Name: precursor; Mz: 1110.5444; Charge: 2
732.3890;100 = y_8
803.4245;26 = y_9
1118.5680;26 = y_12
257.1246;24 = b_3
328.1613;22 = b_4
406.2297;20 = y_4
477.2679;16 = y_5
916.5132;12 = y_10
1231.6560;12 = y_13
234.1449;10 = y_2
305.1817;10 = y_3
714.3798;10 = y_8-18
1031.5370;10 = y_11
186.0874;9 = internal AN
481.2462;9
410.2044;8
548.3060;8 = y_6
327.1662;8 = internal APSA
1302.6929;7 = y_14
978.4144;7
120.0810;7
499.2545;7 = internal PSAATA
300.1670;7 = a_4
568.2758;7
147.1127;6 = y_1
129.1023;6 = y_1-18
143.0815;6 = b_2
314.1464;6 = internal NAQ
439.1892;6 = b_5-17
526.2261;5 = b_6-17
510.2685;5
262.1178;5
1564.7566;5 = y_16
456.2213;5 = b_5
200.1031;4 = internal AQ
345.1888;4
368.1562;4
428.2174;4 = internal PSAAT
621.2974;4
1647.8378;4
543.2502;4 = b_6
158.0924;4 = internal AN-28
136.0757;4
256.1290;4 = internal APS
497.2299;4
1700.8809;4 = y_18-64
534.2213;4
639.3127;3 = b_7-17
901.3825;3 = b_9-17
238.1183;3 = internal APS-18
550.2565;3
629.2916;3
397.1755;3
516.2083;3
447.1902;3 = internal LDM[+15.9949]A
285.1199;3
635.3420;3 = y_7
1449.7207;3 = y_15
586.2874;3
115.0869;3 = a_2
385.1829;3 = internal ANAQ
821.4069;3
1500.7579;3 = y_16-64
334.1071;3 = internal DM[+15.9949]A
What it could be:
1. AANAQSLDM[+15.9949]ALSDLAPSAATASK 0.99
PTMs: oxidation on M9
Chemical formula: C91H154N26O36S
Theoretical neutral mass: 2219.0740 Da
Precursor error: +0.1 ppm
Explained intensity: 82%
Cleavages seen: 21 of 22
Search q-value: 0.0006
Observed mass: 2219.074 Da
Stretches of unproven order: none

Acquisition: Organisms in this study: Spodoptera frugiperda and Trichoplusia ni. Experimental condition: strain: Sf21; material: cells; extract: tryptic peptides, high pH reversed-phase prefractionated; method: MaxQuant Andromeda peak list, HCD FTMS. Protease: trypsin. Multiply charged fragments may be listed at their singly charged m/z, since the data were charge-deconvoluted.